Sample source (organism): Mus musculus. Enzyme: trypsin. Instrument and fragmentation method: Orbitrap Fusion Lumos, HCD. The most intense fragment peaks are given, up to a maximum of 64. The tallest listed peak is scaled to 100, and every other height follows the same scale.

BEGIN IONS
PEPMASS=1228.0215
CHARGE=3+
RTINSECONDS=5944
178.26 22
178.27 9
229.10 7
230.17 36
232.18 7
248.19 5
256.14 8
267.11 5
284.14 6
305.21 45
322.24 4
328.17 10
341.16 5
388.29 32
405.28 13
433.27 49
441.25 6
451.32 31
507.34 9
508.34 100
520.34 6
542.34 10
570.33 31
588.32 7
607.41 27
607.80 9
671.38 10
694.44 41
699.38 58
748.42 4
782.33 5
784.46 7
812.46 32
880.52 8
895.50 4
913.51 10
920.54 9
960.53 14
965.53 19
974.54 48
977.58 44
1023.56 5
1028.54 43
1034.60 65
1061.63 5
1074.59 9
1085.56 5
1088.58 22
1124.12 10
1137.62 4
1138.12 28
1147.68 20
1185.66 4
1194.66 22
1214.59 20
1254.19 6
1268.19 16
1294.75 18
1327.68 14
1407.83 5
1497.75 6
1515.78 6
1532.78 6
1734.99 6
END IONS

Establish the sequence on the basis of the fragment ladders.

The precursor appears at m/z 1228.0215 with charge 3+; its neutral mass is 3681.043 Da.

y series, C-terminal residue first, counted from water plus a proton (19.018):
y1 451.32: +432.30 = K(+304.21)
y2 508.34: +57.02 = G
y3 607.41: +99.07 = V
y4 694.44: +87.03 = S
y5 880.52: +186.08 = W
y6 977.58: +97.06 = P
y7 1034.60: +57.02 = G
y8 1147.68: +113.08 = L/I
y9 1294.75: +147.07 = F
y10 1407.83: +113.08 = L/I
y 1734.99: +327.16 = a stretch of undetermined residues
Delta (MH+ - last y): 1947.06 = a stretch of undetermined residues

b series (read from the N-terminus; start 1.007, a proton):
b1 433.27: +432.26 = Q with the terminal +304.21
b2 570.33: +137.06 = H
b3 699.38: +129.05 = E
b4 812.46: +113.08 = L/I
b5 913.51: +101.05 = T
b6 1028.54: +115.03 = D
b7 1085.56: +57.02 = G
b8 1214.59: +129.03 = E
b9 1327.68: +113.09 = L/I
b 1515.78: +188.10 = a stretch of undetermined residues

b 1515.78 plus y 1734.99 differs from the neutral mass plus two protons by 432.29 = K(+304.21)

From these steps alone: (tmtpro)-QHELTDGEL[188.10 Da]K(tmtpro)[327.16 Da]LFLGPWSVGK(tmtpro). Mass does not tell L from I, so L stands for either.

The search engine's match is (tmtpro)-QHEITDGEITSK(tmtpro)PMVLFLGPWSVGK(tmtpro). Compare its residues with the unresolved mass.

The gap of 188.10 is TS, calculated 188.080.
The gap of 327.16 is PMV, calculated 327.162.
Its calculated mass is 3681.042 Da, and the precursor gives 3681.043.

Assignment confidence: almost certain
Labelled peaks: 508.34 is y2; 1034.60 is y7; 699.38 is b3; 433.27 is b1; 974.54 is b12 2+; 305.21 is cleaved tag; 977.58 is y6; 1028.54 is b6; 694.44 is y4; 812.46 is b4; 451.32 is y1; 570.33 is b2; 1138.12 is b15 2+; 607.41 is y3; 1088.58 is b14 2+; 1194.66 is b16 2+; 1147.68 is y8; 1214.59 is b8; 965.53 is b12-H2O 2+; 1294.75 is y9; 1268.19 is b17 2+; 1327.68 is b9; 405.28 is a1; 542.34 is a2; 328.17 is int. PMV; 671.38 is a3; 913.51 is b5; 607.80 is b8 2+; 880.52 is y5; 256.14 is int. PW-CO; 229.10 is int. PM; 588.32 is int. PMVLF; 784.46 is a4; 1734.99 is y13; 441.25 is int. PMVL; 1497.75 is b11-H2O; 1515.78 is b11; 284.14 is int. PW; 520.34 is int. SK(tmtpro); 1407.83 is y10; 267.11 is int. HE; 1085.56 is b7; 341.16 is int. GPW; 1185.66 is b16-H2O 2+; 895.50 is b5-H2O